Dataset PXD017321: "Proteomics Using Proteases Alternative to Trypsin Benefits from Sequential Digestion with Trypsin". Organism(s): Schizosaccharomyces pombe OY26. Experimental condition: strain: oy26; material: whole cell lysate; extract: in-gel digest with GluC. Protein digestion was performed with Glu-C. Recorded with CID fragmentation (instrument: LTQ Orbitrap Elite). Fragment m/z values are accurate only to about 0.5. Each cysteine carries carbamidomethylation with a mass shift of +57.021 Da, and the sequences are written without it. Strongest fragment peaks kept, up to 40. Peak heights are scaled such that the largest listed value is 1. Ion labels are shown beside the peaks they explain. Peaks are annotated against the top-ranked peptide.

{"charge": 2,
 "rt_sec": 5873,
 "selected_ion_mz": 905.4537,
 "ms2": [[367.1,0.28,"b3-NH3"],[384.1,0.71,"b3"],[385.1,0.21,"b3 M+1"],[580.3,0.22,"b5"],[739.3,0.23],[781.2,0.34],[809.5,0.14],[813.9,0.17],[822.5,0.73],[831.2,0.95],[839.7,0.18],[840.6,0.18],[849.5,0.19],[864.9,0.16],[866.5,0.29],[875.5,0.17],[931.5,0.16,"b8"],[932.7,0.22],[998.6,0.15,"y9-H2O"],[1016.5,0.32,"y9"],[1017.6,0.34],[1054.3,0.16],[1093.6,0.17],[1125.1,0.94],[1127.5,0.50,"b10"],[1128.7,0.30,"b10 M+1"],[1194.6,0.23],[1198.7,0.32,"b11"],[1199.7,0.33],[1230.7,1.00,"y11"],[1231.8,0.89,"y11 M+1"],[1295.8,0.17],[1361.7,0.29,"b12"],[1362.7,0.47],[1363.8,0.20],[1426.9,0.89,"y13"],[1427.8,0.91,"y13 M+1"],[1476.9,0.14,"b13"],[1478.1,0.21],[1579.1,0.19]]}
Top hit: (+26)-NNEPVTLHPVAYDTTI
Assignment confidence: probable, 85%
Next best: none in contention
Mass error: -0.9 ppm; Measured neutral mass: 1808.893 Da; Order not shown by the fragments: N1-E3, P4-V5, T6-L7, P9-V10, T14-I16